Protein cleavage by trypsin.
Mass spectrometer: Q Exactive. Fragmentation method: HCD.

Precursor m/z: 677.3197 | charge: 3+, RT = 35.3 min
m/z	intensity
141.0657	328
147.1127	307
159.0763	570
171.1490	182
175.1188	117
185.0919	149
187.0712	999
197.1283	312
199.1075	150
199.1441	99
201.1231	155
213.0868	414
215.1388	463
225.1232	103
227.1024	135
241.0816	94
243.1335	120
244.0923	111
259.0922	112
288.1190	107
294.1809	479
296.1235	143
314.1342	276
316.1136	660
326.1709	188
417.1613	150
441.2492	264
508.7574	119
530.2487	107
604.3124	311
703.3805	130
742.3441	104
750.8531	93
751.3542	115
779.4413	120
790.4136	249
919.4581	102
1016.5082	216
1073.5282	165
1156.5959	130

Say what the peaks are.
y1 +K: 147.11
y2 +F: 294.18
y3 +F: 441.25
y4 +Y: 604.31
y5 +V: 703.38
y6 +S: 790.41
y7 +E: 919.46
y8 +P: 1016.51
y8^2: 508.76
y9 +G: 1073.53
y13^2: 750.85
b2 +GE: 187.07
b3 +E: 316.11
b5 +IT: 530.25
y13-NH3^2: 742.34
a2: 159.08
a3: 288.12
int PD-CO: 185.09
int IT-H2O: 197.13
int TP: 199.11
int PD: 213.09
int IT: 215.14
int EI-H2O: 225.12
int PE: 227.10
int EE-H2O: 241.08
int EI: 243.13
int EE: 259.09
int TPD-H2O: 296.12
int TPD: 314.13
y13^2 13C: 751.35

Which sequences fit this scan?
#1 GEEITPDTNGPESVYFFK (near certain)

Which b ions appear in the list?
b2, b3 and b5.

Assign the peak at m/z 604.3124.
At m/z 604.3124 the ion is y4, which denotes the last 4 residues (YFFK), charge 1+.